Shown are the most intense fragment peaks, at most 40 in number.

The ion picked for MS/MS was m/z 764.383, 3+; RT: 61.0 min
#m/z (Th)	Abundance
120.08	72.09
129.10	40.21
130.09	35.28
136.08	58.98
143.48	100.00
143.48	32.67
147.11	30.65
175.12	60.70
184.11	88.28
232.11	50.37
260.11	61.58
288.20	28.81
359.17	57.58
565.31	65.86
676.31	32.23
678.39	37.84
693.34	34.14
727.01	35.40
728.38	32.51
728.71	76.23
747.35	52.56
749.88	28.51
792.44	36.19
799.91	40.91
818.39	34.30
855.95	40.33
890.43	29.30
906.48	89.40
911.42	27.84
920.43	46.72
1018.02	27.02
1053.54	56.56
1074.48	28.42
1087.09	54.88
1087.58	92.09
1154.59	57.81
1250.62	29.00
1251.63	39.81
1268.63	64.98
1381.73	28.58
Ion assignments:
ion	m/z
y1 +R	175.12
y2 +L	288.20
y4 +NY	565.31
y5 +L	678.39
y6 +N	792.44
y7 +N	906.48
y8 +F	1053.54
y9 +T	1154.59
y10 +N	1268.63
y11 +L	1381.73
b2 +[+57.0215]-AM	260.11
b3 +V	359.17
b6 +IGM[+15.9949]	676.31
b7 +A	747.35
y10-H2O	1250.62
y10-NH3	1251.63
y13-NH3 2+	799.91
a2	232.11
imm F	120.08
imm Y	136.08
Call: [+57.0215]-AMVIGM[+15.9949]AYLNTFNNLNYLR [65%]; or AM[+57.0215]VIGM[+15.9949]AYLNTFNNLNYLR [10%]
The site of the modification is ambiguous.
Neutral mass: 2290.127 Da

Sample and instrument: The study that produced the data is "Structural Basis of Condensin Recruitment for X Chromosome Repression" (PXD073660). Organism(s): Caenorhabditis elegans. Sample details: treatment: BS3 cross-linking; dose: 0.5 mM BS3; extract: in-gel trypsin digest of cross-linked bands. The proteins had been digested by trypsin. The instrument was Orbitrap Ascend.